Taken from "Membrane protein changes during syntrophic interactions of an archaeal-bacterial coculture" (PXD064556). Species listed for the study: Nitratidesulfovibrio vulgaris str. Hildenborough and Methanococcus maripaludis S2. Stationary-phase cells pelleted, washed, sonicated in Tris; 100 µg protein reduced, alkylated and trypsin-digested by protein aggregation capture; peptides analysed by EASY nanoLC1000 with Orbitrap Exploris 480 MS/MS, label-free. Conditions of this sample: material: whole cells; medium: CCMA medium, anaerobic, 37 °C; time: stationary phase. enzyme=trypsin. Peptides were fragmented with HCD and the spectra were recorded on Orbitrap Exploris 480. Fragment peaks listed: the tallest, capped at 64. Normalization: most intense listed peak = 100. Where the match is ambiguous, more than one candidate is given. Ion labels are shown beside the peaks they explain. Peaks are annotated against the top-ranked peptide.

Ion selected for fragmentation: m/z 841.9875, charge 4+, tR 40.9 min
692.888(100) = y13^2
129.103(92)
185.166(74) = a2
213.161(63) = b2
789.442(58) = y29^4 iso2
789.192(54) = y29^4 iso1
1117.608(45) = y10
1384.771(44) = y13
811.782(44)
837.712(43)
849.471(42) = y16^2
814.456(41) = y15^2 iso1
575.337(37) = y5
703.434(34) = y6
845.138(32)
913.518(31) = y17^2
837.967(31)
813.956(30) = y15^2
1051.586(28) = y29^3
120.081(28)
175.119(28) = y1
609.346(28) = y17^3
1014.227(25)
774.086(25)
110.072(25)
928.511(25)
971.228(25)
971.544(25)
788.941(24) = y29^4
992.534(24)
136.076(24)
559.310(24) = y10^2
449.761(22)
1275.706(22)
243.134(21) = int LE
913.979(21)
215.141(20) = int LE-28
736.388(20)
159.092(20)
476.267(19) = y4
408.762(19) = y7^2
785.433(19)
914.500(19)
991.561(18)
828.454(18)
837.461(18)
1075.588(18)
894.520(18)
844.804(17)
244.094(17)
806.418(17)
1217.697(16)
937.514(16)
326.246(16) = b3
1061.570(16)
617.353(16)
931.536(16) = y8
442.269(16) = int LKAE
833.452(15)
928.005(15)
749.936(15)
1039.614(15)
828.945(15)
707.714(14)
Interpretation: IVLETEKLLNSDALKAEIPAVGEDIKVMGLR (0.90)
Formula: C149H258N38O47S | Calculated monoisotopic mass: 3363.8687 Da | Mass error: +15.5 ppm | Backbone bonds with an ion: 13 of 30 | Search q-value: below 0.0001 | Protein: S-adenosylmethionine synthase (mat, P0CW63) | Position in protein: 179-209 | Taxon: Methanococcus maripaludis